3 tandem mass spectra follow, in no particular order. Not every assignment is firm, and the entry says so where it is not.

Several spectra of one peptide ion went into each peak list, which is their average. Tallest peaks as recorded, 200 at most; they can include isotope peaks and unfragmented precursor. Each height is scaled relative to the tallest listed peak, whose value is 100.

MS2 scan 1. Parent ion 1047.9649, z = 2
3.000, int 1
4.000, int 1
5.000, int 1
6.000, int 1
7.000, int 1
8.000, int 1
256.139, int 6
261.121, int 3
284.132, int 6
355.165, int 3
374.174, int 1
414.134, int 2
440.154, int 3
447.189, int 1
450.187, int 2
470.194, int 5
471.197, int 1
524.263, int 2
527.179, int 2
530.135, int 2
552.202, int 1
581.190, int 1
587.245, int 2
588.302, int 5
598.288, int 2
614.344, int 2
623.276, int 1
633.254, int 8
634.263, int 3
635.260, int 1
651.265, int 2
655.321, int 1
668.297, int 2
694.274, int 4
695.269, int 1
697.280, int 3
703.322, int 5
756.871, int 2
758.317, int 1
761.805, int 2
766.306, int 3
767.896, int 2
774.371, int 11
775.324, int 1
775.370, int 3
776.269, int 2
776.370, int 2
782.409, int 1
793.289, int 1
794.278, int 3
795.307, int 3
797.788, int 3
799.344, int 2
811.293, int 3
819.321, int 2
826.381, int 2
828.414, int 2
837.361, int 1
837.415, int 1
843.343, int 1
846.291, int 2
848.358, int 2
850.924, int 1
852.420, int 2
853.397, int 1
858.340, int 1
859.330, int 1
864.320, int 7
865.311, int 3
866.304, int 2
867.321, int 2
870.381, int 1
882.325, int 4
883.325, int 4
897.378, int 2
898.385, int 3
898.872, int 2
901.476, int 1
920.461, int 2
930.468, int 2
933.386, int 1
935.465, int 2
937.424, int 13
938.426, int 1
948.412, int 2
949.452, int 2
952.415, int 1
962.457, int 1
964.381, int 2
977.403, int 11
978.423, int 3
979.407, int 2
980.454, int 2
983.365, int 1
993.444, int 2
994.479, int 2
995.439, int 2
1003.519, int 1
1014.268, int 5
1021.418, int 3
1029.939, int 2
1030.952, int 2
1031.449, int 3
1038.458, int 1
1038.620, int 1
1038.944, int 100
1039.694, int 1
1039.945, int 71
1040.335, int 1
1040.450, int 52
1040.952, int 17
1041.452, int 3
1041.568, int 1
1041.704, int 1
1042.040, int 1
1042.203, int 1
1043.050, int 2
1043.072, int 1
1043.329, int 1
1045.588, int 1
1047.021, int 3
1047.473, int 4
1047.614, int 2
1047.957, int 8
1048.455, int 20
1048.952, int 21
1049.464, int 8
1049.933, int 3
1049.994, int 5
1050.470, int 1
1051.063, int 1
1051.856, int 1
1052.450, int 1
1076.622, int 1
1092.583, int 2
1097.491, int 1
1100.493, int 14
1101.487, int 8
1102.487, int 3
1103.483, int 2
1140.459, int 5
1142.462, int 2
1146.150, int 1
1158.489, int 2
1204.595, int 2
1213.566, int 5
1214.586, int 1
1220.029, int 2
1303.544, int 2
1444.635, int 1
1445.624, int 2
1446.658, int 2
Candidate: W(+15.99)VADYC(+57.02)AIYYADDGAVAR
Chance of being right: 99%
Fragment matches: 284.132 -> b2-H2O; 355.165 -> b3-H2O; 470.194 -> b4-H2O; 471.197 -> b4-H2O 13C; 588.302 -> y6; 598.288 -> y11-H2O 2+; 623.276 -> a5; 633.254 -> b5-H2O; 634.263 -> b5-H2O 13C; 635.260 -> b5-H2O 13C2; 651.265 -> b5; 703.322 -> y7; 774.371 -> y8; 775.370 -> y8 13C; 776.370 -> y8 13C2; 793.289 -> b6-H2O; 811.293 -> b6; 864.320 -> b7-H2O; 865.311 -> b7-H2O 13C; 866.304 -> b7-H2O 13C2; 867.321 -> b7-H2O 13C3; 882.325 -> b7; 883.325 -> b7 13C; 897.378 -> y16 2+; 937.424 -> y9; 938.426 -> y9 13C; 977.403 -> b8-H2O; 995.439 -> b8; 1038.944 -> precursor-H2O 2+; 1047.957 -> precursor 2+; 1100.493 -> y10; 1101.487 -> y10 13C; 1102.487 -> y10 13C2; 1103.483 -> y10 13C3; 1140.459 -> b9-H2O; 1158.489 -> b9; 1213.566 -> y11; 1214.586 -> y11 13C; 1303.544 -> b10-H2O; 1444.635 -> y13; 1445.624 -> y13 13C

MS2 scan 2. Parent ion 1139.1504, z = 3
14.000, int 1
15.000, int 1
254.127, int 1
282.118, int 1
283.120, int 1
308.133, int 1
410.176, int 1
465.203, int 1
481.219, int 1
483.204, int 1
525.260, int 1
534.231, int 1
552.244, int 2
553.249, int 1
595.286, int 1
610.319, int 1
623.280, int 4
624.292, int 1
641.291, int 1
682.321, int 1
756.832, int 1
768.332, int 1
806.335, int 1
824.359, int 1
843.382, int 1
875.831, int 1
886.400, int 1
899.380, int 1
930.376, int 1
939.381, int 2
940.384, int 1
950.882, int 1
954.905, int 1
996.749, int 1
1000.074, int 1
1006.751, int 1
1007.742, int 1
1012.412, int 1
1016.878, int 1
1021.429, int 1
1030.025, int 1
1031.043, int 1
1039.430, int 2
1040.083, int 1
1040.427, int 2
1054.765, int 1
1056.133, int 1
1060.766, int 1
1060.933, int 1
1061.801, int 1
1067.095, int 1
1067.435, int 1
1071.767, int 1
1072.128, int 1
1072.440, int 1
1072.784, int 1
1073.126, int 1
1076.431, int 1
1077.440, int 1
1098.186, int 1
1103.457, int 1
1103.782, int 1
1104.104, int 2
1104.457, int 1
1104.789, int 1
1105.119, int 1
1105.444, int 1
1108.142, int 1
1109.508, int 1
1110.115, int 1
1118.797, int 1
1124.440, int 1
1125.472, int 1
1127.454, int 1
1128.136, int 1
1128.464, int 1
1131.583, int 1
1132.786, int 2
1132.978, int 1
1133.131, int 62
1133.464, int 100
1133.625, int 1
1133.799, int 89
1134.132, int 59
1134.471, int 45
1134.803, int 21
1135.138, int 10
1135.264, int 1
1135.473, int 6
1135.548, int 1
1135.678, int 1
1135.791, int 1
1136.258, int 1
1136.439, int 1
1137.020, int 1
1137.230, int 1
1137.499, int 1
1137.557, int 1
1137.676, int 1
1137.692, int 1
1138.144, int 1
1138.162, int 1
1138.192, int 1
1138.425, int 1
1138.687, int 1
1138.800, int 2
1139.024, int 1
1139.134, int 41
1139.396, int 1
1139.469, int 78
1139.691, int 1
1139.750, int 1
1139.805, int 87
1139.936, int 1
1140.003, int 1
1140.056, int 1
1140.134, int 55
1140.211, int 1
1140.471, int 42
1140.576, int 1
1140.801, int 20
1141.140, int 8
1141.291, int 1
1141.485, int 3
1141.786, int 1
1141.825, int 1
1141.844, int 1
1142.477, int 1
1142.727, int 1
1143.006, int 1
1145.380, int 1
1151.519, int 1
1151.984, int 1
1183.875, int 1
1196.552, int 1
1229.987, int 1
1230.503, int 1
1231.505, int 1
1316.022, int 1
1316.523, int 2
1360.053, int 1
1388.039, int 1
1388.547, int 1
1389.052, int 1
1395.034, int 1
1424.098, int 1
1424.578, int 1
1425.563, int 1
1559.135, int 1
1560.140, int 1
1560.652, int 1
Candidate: W(+15.99)PGAAAAGSGDPLEDFC(+57.02)KDNPETDEC(+57.02)KVYEA
Chance of being right: 60%
Fragment matches: 282.118 -> b2-H2O; 410.176 -> b4-H2O; 481.219 -> y4; 552.244 -> b6-H2O; 553.249 -> b6-H2O 13C; 623.280 -> b7-H2O; 624.292 -> b7-H2O 13C; 641.291 -> b7; 824.359 -> b10-H2O; 939.381 -> b11-H2O; 940.384 -> b11-H2O 13C; 1039.430 -> y29 3+; 1133.131 -> precursor-H2O 3+; 1133.464 -> precursor-H2O 3+ 13C; 1133.799 -> precursor-H2O 3+ 13C2; 1134.132 -> precursor-H2O 3+ 13C3; 1143.006 -> b22-NH3 2+; 1151.519 -> b22 2+; 1229.987 -> y20 2+; 1230.503 -> y20 2+ 13C; 1316.022 -> y22 2+; 1316.523 -> y22 2+ 13C; 1388.039 -> y24 2+; 1388.547 -> y24 2+ 13C; 1389.052 -> y24 2+ 13C2; 1395.034 -> b26-H2O 2+

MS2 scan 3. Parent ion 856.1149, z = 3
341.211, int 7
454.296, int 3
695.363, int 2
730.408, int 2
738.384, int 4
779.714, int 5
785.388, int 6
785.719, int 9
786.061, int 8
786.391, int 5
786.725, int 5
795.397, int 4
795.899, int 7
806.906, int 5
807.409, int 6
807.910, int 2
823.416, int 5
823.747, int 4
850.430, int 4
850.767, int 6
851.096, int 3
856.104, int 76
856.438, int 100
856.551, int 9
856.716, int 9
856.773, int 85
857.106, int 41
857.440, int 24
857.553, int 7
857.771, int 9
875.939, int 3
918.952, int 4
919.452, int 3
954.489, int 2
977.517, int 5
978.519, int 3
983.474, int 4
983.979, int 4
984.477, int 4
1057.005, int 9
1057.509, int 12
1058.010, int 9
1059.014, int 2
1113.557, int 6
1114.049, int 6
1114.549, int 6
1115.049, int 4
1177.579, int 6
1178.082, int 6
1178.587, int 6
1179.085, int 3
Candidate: VIQIFESHPSLHSNPAALSEYVK
Chance of being right: 90%
Fragment matches: 341.211 -> b3; 454.296 -> b4; 730.408 -> b6; 738.384 -> y6; 785.388 -> y21 3+; 785.719 -> y21 3+ 13C; 786.061 -> y21 3+ 13C2; 786.391 -> y21 3+ 13C3; 795.397 -> b14 2+; 795.899 -> b14 2+ 13C; 806.906 -> y15 2+; 807.409 -> y15 2+ 13C; 807.910 -> y15 2+ 13C2; 850.430 -> precursor-NH3 3+; 850.767 -> precursor-NH3 3+ 13C; 851.096 -> precursor-NH3 3+ 13C2; 856.104 -> precursor 3+; 856.438 -> precursor 3+ 13C; 856.773 -> precursor 3+ 13C2; 857.106 -> precursor 3+ 13C3; 918.952 -> y17 2+; 919.452 -> y17 2+ 13C; 954.489 -> b8; 977.517 -> y9; 978.519 -> y9 13C; 983.474 -> y18 2+; 983.979 -> y18 2+ 13C; 984.477 -> y18 2+ 13C2; 1057.005 -> y19 2+; 1057.509 -> y19 2+ 13C; 1058.010 -> y19 2+ 13C2; 1113.557 -> y20 2+; 1114.049 -> y20 2+ 13C; 1114.549 -> y20 2+ 13C2; 1115.049 -> y20 2+ 13C3; 1177.579 -> y21 2+; 1178.082 -> y21 2+ 13C; 1178.587 -> y21 2+ 13C2; 1179.085 -> y21 2+ 13C3

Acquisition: Origin (species): Zea mays. Fragmentation by CID.